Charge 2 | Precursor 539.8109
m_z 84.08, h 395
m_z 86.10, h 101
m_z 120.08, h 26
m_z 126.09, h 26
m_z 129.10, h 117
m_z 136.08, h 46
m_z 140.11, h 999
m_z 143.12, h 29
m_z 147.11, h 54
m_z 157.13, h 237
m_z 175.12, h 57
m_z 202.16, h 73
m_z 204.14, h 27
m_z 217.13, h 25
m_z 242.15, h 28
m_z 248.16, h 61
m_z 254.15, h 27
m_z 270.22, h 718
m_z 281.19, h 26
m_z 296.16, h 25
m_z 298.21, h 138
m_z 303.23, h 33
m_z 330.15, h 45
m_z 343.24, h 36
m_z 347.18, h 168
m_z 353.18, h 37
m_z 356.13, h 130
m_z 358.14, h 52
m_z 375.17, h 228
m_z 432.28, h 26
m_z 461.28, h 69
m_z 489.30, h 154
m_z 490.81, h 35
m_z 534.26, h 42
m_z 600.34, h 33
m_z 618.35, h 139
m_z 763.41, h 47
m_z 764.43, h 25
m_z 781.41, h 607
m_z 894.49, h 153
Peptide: K[Propionyl]LYEGK[Propionyl]TK
ID confidence: strong, 90%
Monoisotopic mass: 1077.6070 Da; From protein: Bifunctional phosphoribosylaminoimidazole carboxylase/phosphoribosylaminoimidazole succinocarboxamide synthetase (PAICS, P22234); Protein positions: 12-19; Residues the ladder does not order: none
Marked peaks:
| m/z | ion |
|---|---|
| 147.11 | y1+ |
| 248.16 | y2+ |
| 432.28 | y3+ |
| 489.30 | y4+ |
| 618.35 | y5+ |
| 781.41 | y6+ |
| 894.49 | y7+ |
| 298.21 | b2+ |
| 461.28 | b3+ |
| 129.10 | y1-H2O+ |
| 600.34 | y5-H2O+ |
| 281.19 | b2-NH3+ |
| 157.13 | a1+ |
| 270.22 | a2+ |
| 242.15 | int. GK[Propionyl] |
| 534.26 | int. YEGK[Propionyl] |
| 84.08 | imm(K-NH3) |
| 86.10 | imm(L/I) |
| 136.08 | imm(Y) |

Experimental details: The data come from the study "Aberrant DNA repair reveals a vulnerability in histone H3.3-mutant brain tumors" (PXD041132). Sample: Homo sapiens. The sample: strain: U2OS; material: cells (histone gel bands from total extract). enzyme=trypsin. Fragmentation was carried out by HCD, with Q Exactive HF as the instrument.